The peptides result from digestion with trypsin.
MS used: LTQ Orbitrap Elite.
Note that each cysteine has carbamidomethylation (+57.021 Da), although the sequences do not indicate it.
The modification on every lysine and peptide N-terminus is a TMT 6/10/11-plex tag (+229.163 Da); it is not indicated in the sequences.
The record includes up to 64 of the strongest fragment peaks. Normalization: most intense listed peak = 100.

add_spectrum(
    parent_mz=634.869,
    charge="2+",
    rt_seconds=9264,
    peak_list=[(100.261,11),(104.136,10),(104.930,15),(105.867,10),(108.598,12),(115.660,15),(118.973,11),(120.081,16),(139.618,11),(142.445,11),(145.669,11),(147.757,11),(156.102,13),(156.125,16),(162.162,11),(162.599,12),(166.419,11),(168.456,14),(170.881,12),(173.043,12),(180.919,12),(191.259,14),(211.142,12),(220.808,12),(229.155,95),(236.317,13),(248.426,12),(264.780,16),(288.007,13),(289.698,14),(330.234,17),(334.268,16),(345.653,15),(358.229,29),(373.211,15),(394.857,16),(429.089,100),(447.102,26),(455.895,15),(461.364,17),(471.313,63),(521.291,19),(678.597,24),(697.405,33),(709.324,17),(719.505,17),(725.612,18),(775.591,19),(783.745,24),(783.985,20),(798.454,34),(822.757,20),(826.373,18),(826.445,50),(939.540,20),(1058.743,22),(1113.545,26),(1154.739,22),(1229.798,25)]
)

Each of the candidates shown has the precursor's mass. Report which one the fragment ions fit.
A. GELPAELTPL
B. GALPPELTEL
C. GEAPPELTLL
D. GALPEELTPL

It is D, GALPEELTPL. Count the b and y ions that match: 4 for A, 2 for B, 0 for C and 6 for D.

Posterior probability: 99%
Annotated peaks: 211.142 is y2-H2O | 229.155 is y2 | 330.234 is a2 | 358.229 is b2 | 471.313 is b3 | 697.405 is b5 | 798.454 is a6 | 826.445 is b6 | 939.540 is b7